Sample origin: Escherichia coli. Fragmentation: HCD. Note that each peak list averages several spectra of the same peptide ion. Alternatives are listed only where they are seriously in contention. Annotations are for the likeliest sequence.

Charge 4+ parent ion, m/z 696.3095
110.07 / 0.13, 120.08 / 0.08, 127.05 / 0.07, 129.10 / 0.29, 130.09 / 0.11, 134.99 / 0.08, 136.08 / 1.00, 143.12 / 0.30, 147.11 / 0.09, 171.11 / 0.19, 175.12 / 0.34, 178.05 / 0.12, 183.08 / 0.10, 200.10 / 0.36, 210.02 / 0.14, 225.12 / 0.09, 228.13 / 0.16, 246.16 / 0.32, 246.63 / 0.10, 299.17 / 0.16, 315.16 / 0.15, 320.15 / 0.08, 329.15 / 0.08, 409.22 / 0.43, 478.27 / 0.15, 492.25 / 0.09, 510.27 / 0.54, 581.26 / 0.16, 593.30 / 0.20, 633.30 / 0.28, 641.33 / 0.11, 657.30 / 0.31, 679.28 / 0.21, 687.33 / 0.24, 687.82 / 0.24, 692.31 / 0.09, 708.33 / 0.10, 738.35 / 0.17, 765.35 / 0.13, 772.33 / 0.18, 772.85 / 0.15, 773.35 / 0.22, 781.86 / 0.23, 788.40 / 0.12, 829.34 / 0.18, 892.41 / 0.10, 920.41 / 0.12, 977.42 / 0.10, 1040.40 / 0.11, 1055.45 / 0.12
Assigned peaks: 175.12 y1; 246.16 y2; 409.22 y3; 510.27 y4; 657.30 y5; 329.15 y5^2; 772.33 y6; 829.34 y7; 171.11 b2; 228.13 b3; 478.27 b5; 641.33 b6; 788.40 b7; 738.35 b14^2; 781.86 b15^2; 920.41 b18^2; 977.42 b19^2; 492.25 y4-H2O; 246.63 y4-H2O^2; 593.30 y5-CH4SO; 320.15 y5-H2O^2; 708.33 y6-CH4SO; 765.35 y7-CH4SO; 1040.40 y10-NH3; 772.85 b15-H2O^2; 773.35 b15-NH3^2; 143.12 a2; 110.07 immonium H; 120.08 immonium F; 136.08 immonium Y
Best hit: AVGLHYFSKGNGEDSYGGNGDM(ox)TYAR
Match confidence: confident, 99%
Molecular formula: C119H172N34O42S; Calculated monoisotopic mass: 2781.2089 Da; Intensity explained: 67%; Cleavages seen: 15 of 25